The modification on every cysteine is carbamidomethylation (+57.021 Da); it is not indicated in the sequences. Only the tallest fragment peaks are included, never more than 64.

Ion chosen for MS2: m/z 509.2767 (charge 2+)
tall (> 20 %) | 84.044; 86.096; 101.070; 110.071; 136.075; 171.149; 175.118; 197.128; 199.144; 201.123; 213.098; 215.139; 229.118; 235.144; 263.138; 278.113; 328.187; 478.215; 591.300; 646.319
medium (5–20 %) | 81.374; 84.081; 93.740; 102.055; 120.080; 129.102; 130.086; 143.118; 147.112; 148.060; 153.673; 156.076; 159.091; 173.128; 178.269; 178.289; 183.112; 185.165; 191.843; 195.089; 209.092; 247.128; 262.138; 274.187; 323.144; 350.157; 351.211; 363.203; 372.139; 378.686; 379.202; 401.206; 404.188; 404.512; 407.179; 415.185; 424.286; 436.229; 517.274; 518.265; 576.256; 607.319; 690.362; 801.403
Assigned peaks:
- y1 +H, 156.076
- y2 +G, 213.098
- y3 +H, 350.157
- y4 +G, 407.179
- y5 +A, 478.215
- y6 +L, 591.300
- y7 +V, 690.362
- b2 +VV, 199.144
- b3 +E, 328.187
- y2-18, 195.089
- y8-18, 801.403
- y8-18^2, 401.206
- a2, 171.149
- int(AGHG), 323.144
- imm. E-18, 84.044
- imm. L/I, 86.096
- imm. E, 102.055
- imm. H, 110.071
Leading candidate: VVEVLAGHGH, probability 0.99
Theoretical neutral mass: 1016.5403 Da; Precursor mass error: -1.5 ppm; Intensity explained: 43%; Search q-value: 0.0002; Organism: Homo sapiens

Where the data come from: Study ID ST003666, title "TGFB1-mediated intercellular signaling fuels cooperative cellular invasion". The sample material stems from Homo sapiens. Recorded for this sample: material: conditioned medium; strain: leader subpopulation. Proteins were subjected to digestion with trypsin. Fragment spectra were generated by HCD and measured on Thermo Orbitrap Fusion Lumos Tribrid.